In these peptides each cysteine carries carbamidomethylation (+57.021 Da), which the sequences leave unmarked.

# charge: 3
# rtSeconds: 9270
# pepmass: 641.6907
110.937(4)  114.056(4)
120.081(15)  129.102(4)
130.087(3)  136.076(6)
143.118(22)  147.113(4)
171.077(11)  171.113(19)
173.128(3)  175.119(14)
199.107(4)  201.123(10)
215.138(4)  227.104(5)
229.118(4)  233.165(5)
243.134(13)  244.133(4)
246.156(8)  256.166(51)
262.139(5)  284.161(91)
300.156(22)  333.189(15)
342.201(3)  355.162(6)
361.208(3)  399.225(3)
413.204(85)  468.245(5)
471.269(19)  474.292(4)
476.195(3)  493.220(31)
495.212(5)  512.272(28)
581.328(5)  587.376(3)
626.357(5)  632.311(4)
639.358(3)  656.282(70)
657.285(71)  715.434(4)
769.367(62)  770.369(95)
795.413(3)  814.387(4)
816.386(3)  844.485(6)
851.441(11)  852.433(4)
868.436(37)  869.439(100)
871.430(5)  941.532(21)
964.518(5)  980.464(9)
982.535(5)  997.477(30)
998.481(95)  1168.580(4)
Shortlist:
  FLLHQETLPEQLLVDK | 99%
PTMs: none | Elemental formula: C89H143N21O26 | Precursor error: -0.5 ppm | Cleavages seen: 8 of 15 | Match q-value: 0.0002 | Measured neutral mass: 1922.050 Da | Residues whose order the peaks leave open: F1-Q5, E6-L8, P9-E10
Fragment ions: 120.081 [imm. F] | 129.102 [y_1-H2O] | 130.087 [y_1-NH3] | 147.113 [y_1] | 233.165 [a_2] | 262.139 [y_2] | 361.208 [y_3] | 471.269 [y_8²⁺] | 474.292 [y_4] | 587.376 [y_5] | 639.358 [b_5] | 715.434 [y_6] | 851.441 [b_7-H2O] | 941.532 [y_8] | 964.518 [b_8-H2O] | 982.535 [b_8]

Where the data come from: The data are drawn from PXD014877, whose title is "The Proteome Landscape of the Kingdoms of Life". Experimental condition: organism: Gallus gallus; fraction: high-pH fraction 7. The digesting enzyme was trypsin. Instrument = Q Exactive; fragmentation = HCD.